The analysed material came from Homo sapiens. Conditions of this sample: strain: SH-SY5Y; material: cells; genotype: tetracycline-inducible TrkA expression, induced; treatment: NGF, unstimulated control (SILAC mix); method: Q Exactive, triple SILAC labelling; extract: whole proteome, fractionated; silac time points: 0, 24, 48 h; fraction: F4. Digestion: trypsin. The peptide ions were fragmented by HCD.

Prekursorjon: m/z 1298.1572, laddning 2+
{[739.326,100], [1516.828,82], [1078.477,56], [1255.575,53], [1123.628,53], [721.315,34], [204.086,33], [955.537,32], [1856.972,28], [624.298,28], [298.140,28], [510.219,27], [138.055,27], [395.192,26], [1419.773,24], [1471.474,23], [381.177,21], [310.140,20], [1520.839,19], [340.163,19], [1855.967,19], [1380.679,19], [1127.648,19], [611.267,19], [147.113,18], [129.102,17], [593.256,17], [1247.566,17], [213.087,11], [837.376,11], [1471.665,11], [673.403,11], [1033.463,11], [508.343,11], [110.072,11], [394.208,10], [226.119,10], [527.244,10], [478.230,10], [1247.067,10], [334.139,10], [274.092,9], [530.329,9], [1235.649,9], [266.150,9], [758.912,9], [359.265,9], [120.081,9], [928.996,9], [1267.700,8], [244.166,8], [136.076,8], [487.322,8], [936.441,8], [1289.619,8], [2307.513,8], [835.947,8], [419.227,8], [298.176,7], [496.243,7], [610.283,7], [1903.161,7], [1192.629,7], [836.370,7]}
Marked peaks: 147.113 (y1 +K) | 359.265 (y3 +VI) | 487.322 (y4 +Q) | 673.403 (y5 +W) | 955.537 (y8 +PNA) | 1123.628 (y10 +PA) | 1419.773 (y13 +PAQ) | 1516.828 (y14 +P) | 758.912 (y14²⁺) | 1855.967 (y17 +PQN) | 213.087 (b2 +DP) | 310.140 (b3 +P) | 381.177 (b4 +A) | 510.219 (b5 +E) | 611.267 (b6 +T) | 739.326 (b7 +Q) | 836.370 (b8 +P) | 1078.477 (b10 +QN) | 129.102 (y1-H2O) | 593.256 (b6-H2O) | 721.315 (b7-H2O) | 226.119 (internal QP) | 266.150 (internal PPA) | 298.140 (internal PAE) | 340.163 (internal PQN) | 394.208 (internal PPAQ) | 395.192 (internal PPAE) | 496.243 (internal PPAET) | 527.244 (internal PAETQ) | 624.298 (internal PPAETQ) | 837.376 (b8 M+1) | 1856.972 (y17 M+1)
Peptide call: DPPAETQPQNPPAQPAPNAWQVIK isolated at M+1
Confidence: fairly high
Next best: none in contention
Molecular formula: C116H176N32O36; From protein: Putative lipid scramblase CLPTM1 (CLPTM1, O96005); Residues: 34-57; Taxon: Homo sapiens; Neutral mass: 2594.300 Da (M+1 peak)